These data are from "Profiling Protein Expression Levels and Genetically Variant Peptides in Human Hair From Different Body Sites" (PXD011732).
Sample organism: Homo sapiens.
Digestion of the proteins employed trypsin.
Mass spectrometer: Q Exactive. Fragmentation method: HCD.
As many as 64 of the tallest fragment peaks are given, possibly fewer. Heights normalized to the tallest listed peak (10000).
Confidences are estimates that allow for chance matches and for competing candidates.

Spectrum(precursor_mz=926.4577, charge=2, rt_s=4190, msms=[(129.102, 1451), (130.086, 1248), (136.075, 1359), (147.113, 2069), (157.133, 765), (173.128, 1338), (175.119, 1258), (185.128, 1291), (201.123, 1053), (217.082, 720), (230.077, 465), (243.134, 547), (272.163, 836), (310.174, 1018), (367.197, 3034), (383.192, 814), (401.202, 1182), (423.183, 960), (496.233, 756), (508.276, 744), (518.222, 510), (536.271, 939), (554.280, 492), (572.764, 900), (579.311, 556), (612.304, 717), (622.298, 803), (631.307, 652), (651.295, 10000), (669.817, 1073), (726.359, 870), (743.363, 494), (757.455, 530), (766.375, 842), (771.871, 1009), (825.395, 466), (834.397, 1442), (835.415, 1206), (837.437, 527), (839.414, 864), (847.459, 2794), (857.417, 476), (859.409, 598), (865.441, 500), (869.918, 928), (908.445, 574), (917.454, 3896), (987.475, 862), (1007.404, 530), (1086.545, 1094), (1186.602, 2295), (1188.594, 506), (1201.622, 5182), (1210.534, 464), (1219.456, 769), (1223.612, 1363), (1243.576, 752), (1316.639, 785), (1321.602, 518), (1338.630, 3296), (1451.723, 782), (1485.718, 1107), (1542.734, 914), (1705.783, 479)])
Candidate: unknown
Measured neutral mass: 1850.901 Da